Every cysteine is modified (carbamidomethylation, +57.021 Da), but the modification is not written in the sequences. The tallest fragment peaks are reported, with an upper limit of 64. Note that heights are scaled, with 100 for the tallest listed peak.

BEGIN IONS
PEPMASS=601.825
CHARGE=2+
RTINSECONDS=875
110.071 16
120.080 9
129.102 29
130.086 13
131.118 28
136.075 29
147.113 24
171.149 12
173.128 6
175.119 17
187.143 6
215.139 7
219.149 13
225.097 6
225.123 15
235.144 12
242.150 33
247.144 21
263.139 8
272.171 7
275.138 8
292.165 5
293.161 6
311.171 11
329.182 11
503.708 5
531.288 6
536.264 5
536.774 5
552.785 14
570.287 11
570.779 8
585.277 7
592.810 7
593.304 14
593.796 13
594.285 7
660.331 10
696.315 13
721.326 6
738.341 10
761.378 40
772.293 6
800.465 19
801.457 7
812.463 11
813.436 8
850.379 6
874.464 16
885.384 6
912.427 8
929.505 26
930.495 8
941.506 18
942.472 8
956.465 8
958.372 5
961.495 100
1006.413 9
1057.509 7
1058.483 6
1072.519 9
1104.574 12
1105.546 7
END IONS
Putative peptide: LQSITEEQVR (0.99)
Modified residues: none
Bonds covered: 6 of 9
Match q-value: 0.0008
Interpreted peaks:
  175.119 y_1
  225.123 b_2-NH3
  242.150 b_2
  311.171 b_3-H2O
  329.182 b_3
  531.288 y_4
  593.304 precursor-NH3²⁺
  660.331 y_5
  761.378 y_6
  874.464 y_7
  912.427 b_8-NH3
  961.495 y_8
  1072.519 y_9-NH3

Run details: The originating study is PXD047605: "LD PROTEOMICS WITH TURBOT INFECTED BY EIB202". This sample is of Scophthalmus maximus origin. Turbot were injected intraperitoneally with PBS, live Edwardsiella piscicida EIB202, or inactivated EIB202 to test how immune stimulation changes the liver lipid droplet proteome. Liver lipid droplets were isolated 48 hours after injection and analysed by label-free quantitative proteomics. Sample details: material: liver lipid droplets; time: 48 hours post-injection; treatment: PBS injection (control). Enzyme used for proteolysis: trypsin. Instrument: Q Exactive HF; fragmentation: HCD.